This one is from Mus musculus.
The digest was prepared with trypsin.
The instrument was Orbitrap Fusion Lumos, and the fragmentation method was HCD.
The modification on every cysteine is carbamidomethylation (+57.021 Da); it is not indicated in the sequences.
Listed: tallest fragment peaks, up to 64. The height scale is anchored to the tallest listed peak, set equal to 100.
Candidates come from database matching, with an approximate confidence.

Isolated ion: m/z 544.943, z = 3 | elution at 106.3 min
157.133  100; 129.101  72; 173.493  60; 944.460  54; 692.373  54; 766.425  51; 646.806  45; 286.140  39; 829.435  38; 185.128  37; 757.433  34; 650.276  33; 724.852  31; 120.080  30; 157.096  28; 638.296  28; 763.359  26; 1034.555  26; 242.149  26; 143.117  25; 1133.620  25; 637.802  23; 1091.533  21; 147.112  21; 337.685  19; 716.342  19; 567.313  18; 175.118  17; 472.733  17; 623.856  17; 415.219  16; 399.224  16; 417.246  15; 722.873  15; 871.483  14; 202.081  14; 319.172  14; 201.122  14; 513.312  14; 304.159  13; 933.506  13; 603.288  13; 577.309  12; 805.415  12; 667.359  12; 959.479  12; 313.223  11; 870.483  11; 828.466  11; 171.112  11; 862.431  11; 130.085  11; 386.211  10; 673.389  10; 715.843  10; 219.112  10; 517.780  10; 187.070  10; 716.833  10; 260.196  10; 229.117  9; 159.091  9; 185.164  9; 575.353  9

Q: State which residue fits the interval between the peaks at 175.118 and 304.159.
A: A gap of 129.041 fits glutamate (E), residue mass 129.043.

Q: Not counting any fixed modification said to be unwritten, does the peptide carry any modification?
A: Yes, the peptide carries deamidation on N8.

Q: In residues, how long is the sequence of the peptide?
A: It has 14 residues.

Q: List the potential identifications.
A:
  ALGVSNFN(deam)HFQIER: confident, 99%

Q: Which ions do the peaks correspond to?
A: y1 175.12, y2 304.16, y3 417.25, y5 692.37, y6 829.44, y6²⁺ 415.22, y7 944.46, y7²⁺ 472.73, y8 1091.53, y9²⁺ 603.29, y10²⁺ 646.81, y12²⁺ 724.85, b2 185.13, b3 242.15, y5-H2O²⁺ 337.69, y10-H2O²⁺ 637.80, y10-NH3²⁺ 638.30, y12-H2O²⁺ 715.84, y12-NH3²⁺ 716.34, a2 157.13, GV-CO internal 129.10, LG-CO internal 143.12, GV internal 157.10, LG internal 171.11, SN internal 202.08, Imm-F 120.08

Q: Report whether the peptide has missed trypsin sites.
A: No site was missed.

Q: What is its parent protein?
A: Aldose reductase-related protein 2 (Akr1b8, P45377), residues 156 to 169; number of other genes with the same peptide: 1.